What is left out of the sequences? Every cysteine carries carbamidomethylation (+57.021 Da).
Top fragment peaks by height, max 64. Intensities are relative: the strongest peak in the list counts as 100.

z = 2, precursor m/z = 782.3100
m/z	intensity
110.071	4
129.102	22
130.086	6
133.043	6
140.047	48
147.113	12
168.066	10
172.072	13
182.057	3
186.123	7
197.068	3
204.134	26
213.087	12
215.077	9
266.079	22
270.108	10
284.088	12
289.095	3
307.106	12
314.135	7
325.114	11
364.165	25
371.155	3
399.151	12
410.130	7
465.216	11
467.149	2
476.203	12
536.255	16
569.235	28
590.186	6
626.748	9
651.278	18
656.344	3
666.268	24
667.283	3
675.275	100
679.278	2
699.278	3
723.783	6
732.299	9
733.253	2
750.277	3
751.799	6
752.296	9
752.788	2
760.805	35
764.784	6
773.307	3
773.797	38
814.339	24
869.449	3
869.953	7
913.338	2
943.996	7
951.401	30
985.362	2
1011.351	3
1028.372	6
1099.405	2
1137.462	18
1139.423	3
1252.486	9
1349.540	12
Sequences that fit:
- [Carbamyl]-GNPDGEHYDATCGK - 0.70
Annotated peaks:
m/z 147.11: y1
m/z 204.13: y2
m/z 364.17: y3
m/z 465.22: y4
m/z 536.26: y5
m/z 651.28: y6
m/z 814.34: y7
m/z 951.40: y8
m/z 476.20: y8++
m/z 1137.46: y10
m/z 569.24: y10++
m/z 1252.49: y11
m/z 626.75: y11++
m/z 1349.54: y12
m/z 675.28: y12++
m/z 732.30: y13++
m/z 215.08: b2
m/z 750.28: b7
m/z 913.34: b8
m/z 1028.37: b9
m/z 1099.41: b10
m/z 129.10: y1-H2O
m/z 130.09: y1-NH3
m/z 186.12: y2-H2O
m/z 666.27: y12-H2O++
m/z 723.78: y13-NH3++
m/z 197.07: b2-H2O
m/z 410.13: b4-NH3
m/z 467.15: b5-NH3
m/z 733.25: b7-NH3
m/z 1011.35: b9-NH3
m/z 773.31: precursor-H2O++
m/z 773.80: precursor-NH3++
m/z 213.09: int. PD
m/z 270.11: int. PDG
m/z 399.15: int. PDGE
m/z 110.07: imm. H
m/z 133.04: imm. C(cam)

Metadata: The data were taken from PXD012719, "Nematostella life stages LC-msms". Source species: Nematostella vectensis. Proteolysis was carried out with trypsin. Instrument used: Q Exactive. Fragmentation used: HCD.